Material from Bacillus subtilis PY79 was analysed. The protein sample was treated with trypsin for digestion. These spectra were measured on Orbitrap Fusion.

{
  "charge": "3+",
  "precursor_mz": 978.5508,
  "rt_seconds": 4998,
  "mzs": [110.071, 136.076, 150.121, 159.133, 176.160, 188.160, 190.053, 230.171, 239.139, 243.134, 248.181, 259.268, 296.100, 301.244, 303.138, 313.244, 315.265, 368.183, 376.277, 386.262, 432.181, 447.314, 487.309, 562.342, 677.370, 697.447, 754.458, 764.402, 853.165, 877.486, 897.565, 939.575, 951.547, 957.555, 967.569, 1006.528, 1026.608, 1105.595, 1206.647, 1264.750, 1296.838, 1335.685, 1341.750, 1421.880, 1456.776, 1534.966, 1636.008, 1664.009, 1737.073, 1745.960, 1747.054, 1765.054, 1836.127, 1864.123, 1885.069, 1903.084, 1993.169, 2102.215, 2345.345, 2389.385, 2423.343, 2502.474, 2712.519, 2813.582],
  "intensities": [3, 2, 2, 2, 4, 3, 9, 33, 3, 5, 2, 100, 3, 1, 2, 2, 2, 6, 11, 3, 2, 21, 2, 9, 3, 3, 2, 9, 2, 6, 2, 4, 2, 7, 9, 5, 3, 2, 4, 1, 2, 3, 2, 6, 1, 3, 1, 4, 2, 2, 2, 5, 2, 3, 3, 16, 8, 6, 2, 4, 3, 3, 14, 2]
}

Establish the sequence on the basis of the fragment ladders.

The precursor's neutral mass is 2932.631 Da, given m/z 978.5508 and charge 3+.

y ladder, starting at 19.018 for water plus a proton, read from the C-terminus:
y1 376.277: +357.259 = K(+229.16)
y2 447.314: +71.037 = A
y3 562.342: +115.028 = D
y4 677.370: +115.028 = D
y5 764.402: +87.032 = S
y6 877.486: +113.084 = L/I
y7 1006.528: +129.042 = E
y8 1105.595: +99.067 = V
y9 1206.647: +101.052 = T
y10 1335.685: +129.038 = E
y 1903.084: +567.399 = an unread stretch
y 2389.385: +486.301 = perhaps E + K(+229.16) (order unknown)
y 2502.474: +113.089 = L/I
Delta mass, final y ion to intact peptide (MH+): 431.16 = an unread stretch

From a start of one proton (1.007), the b ions read from the N-terminal end:
b1 190.053: +189.046 = M(+15.99) with the terminal +42.01
b2 303.138: +113.085 = L/I
b3 432.181: +129.043 = E

Together the steps give (ac)-M(ox)LEL[gap 486.301][gap 567.399]ETVELSDDAK(tmt), with each open stretch written as its mass. Mass does not tell L from I, so L stands for either.

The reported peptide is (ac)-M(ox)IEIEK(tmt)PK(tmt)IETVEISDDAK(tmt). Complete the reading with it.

The gap of 486.301 is EK(tmt), calculated 486.300.
The gap of 567.399 is PK(tmt)I, calculated 567.395.
Total: 2932.629 Da calculated, 2932.631 Da from the precursor.

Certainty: 0.99
Fragment assignments: y1 376.28; y2 447.31; y3 562.34; y4 677.37; y5 764.40; y6 877.49; y7 1006.53; y8 1105.60; y9 1206.65; y10 1335.69; y13 1903.08; y15 2389.39; y16 2502.47; b1 190.05; b2 303.14; b3 432.18; y13-H2O 1885.07; b2-CH4SO 239.14; b3-CH4SO 368.18; b6-CH4SO 967.57; b8-CH4SO 1421.88; b9-CH4SO 1534.97; b10-CH4SO 1664.01; b11-CH4SO 1765.05; b12-CH4SO 1864.12; b13-CH4SO 1993.17; b17-CH4SO 2423.34; internal IEK(tmt)P 697.45; internal PK(tmt)IETV 897.57; intact tag 230.17